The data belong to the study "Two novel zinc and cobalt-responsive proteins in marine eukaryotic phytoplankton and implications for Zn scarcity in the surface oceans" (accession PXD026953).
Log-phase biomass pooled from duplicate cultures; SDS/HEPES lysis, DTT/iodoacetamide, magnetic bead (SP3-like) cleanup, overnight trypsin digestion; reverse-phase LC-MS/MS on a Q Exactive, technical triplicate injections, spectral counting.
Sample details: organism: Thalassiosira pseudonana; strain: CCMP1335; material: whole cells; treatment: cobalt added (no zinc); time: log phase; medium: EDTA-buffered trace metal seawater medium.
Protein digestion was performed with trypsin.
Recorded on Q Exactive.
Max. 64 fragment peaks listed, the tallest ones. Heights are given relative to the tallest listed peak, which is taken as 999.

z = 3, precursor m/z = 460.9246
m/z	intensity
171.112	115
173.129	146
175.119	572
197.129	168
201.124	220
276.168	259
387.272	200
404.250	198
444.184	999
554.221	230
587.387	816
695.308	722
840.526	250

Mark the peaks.
175.119	y1
387.272	y3
587.387	y5
840.526	y8
444.184	b4
695.308	b7
173.129	internal SL-CO
201.124	internal SL

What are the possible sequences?
RDDGPPGVSLLVR - very high, 99%

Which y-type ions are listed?
y1, y3, y5 and y8.

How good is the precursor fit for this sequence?
m/z calculated: 460.9246. Resulting error: -0.1 ppm.